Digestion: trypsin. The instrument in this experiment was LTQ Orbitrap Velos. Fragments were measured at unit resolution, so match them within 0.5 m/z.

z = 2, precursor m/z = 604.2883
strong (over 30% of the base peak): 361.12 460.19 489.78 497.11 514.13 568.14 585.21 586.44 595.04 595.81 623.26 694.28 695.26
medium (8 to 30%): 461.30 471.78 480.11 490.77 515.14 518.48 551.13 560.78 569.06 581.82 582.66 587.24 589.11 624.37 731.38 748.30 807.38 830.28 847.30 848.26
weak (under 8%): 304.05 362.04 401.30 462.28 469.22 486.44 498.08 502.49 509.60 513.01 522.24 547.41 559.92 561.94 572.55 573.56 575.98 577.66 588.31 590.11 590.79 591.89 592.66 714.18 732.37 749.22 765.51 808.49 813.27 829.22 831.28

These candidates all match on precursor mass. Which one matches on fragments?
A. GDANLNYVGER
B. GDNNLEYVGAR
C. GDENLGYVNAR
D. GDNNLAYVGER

(D)
Matched b and y ions stand at 9 for A, 7 for B, 5 for C and 13 for D.

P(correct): 99%
Marked peaks:
304.05	y2+
361.12	y3+
362.04	y3+ M+1
460.19	y4+
497.11	b5-NH3+
498.08	b5-NH3+ M+1
514.13	b5+
515.14	b5+ M+1
518.48	y9++
568.14	b6-NH3+
569.06	b6-NH3+ M+1
585.21	b6+
595.04	parent-H2O++
623.26	y5+
624.37	y5+ M+1
694.28	y6+
695.26	y6+ M+1
748.30	b7+
749.22	b7+ M+1
807.38	y7+
808.49	y7+ M+1
830.28	b8-NH3+
831.28	b8-NH3+ M+1
847.30	b8+
848.26	b8+ M+1